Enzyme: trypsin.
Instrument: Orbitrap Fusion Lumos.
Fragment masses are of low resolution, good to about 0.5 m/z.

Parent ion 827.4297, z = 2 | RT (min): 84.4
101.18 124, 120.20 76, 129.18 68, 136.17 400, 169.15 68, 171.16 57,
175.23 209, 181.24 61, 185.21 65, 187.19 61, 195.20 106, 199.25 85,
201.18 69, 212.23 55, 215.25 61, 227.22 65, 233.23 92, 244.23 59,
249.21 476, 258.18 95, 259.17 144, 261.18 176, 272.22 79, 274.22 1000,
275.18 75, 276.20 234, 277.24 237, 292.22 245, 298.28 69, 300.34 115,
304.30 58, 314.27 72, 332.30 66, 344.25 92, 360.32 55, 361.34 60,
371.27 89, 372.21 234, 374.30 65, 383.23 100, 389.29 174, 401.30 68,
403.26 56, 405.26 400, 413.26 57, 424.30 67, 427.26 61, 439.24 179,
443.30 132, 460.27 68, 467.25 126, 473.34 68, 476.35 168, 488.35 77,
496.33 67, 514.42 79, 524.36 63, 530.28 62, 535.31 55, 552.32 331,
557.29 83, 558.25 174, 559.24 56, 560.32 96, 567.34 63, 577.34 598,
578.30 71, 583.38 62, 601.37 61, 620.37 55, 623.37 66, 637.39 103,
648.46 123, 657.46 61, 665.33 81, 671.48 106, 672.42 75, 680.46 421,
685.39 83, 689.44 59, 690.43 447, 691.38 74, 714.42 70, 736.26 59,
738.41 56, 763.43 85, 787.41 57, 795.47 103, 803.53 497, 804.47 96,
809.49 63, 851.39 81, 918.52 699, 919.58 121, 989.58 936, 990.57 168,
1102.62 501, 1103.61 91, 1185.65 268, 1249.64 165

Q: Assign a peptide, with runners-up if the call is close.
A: IYQM[Oxidation]LADLITSDVR (0.99)

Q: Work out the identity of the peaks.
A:
Y immonium 136.17
y1 175.23
a2 249.21
b2-18 259.17
y2 274.22
b2 277.24
y3-18 371.27
y3-17 372.21
y3 389.29
b3 405.26
y4 476.35
a4 524.36
b4-17 535.31
b4 552.32
y5-17 560.32
y5 577.34
y5 13C 578.30
a5 637.39
b5-17 648.46
b5 665.33
y12-18^2+ 680.46
y12^2+ 689.44
y6 690.43
y6 13C 691.38
y7 803.53
y7 13C 804.47
b7 851.39
y8 918.52
y8 13C 919.58
y9 989.58
y9 13C 990.57
y10 1102.62
y10 13C 1103.61
y11 1249.64

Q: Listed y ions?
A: y1, y2, y3, y4, y5, y6, y7, y8, y9, y10, y11 and y12.